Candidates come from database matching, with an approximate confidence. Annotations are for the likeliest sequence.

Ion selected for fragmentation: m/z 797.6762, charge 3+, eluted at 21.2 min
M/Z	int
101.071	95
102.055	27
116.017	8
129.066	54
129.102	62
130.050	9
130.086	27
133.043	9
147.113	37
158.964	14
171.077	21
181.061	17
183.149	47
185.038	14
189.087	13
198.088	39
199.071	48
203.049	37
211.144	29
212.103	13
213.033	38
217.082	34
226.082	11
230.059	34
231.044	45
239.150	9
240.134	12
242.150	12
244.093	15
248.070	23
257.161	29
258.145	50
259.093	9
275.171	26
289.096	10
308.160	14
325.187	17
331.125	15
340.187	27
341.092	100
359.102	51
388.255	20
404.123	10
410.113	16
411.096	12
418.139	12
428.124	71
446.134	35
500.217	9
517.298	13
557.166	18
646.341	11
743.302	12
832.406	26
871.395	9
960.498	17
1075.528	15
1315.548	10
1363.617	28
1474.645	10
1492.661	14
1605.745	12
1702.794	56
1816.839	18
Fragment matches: 341.092: b3-H2O | 101.071: immonium Q | 428.124: b4-H2O | 129.102: y1-H2O | 1702.794: y14 | 359.102: b3 | 258.145: y2-NH3 | 199.071: internal SE-H2O | 183.149: internal PL-CO | 231.044: b2 | 213.033: b2-H2O | 147.113: y1 | 203.049: a2 | 446.134: b4 | 217.082: internal SE | 257.161: y2-H2O | 211.144: internal PL | 1363.617: y11 | 102.055: immonium E | 130.086: y1-NH3 | 340.187: internal PLE | 832.406: y7 | 275.171: y2 | 388.255: y3 | 557.166: b5-H2O | 1816.839: y15 | 960.498: y8 | 325.187: internal NPL | 331.125: internal SEN | 244.093: internal EN | 1075.528: y9 | 1492.661: y12 | 212.103: internal NP | 517.298: y4 | 189.087: internal SE-CO | 743.302: internal PLEC(+57.02)QD | 1605.745: y13 | 418.139: a4 | 242.150: internal LQ | 226.082: internal EN-H2O | 646.341: y5 | 289.096: internal C(+57.02)Q | 1474.645: y12-H2O | 404.123: internal C(+57.02)QD | 259.093: internal EE | 500.217: internal PLEC(+57.02) | 133.043: immonium C(cam) | 116.017: a1
Rank 1: C(+39.99)SQSENPLEC(+57.02)QDKGEEELQK, fair
Neutral mass: 2390.007 Da

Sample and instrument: Taxonomy: Equus caballus. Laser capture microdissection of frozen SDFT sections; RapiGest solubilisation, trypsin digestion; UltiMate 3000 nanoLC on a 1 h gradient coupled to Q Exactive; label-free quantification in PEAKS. Recorded for this sample: material: superficial digital flexor tendon interfascicular matrix; time: foetus (6-9 months gestation). Digestion was done with trypsin. Analysis was carried out on Q Exactive.